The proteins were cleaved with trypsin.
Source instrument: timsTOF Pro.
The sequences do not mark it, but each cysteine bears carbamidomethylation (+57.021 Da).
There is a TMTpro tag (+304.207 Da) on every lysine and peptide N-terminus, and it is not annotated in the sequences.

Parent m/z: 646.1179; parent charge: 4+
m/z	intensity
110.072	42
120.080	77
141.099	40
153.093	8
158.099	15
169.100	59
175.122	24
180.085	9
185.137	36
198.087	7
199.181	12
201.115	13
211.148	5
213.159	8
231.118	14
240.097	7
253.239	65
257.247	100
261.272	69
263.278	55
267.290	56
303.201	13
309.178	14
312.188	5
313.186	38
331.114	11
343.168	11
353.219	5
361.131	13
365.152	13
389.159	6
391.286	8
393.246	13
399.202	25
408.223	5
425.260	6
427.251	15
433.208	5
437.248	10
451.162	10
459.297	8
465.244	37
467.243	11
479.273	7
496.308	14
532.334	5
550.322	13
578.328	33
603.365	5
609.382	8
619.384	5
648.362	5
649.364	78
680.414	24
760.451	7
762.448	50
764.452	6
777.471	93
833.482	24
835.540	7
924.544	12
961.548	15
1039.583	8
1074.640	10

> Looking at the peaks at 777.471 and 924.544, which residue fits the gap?
The gap comes to 147.073. The residue that fits is phenylalanine (F), residue mass 147.068.

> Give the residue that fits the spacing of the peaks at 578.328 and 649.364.
Peak-to-peak difference 71.036; matches alanine (A), residue mass 71.037.

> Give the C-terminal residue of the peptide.
R, that is, arginine.

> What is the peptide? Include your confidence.
1. CIALAQLLVEQNFPAIAIHR, probability 99%

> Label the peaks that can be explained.
777.471 [y7], 649.364 [b3], 120.080 [immonium F], 762.448 [b4], 110.072 [immonium H], 313.186 [int LAQ], 465.244 [b1], 578.328 [b2], 833.482 [b5], 175.122 [y1], 680.414 [y6], 961.548 [b6], 496.308 [y4], 924.544 [y8], 1074.640 [b7], 437.248 [a1], 609.382 [y5], 760.451 [y7-17], 479.273 [y4-17], 425.260 [y3], 353.219 [int PAIA]

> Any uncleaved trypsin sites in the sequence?
None.

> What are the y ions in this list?
y1, y3, y4, y5, y6, y7 and y8.

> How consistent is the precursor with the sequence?
Calculated m/z: 646.1206; error: -4.3 ppm.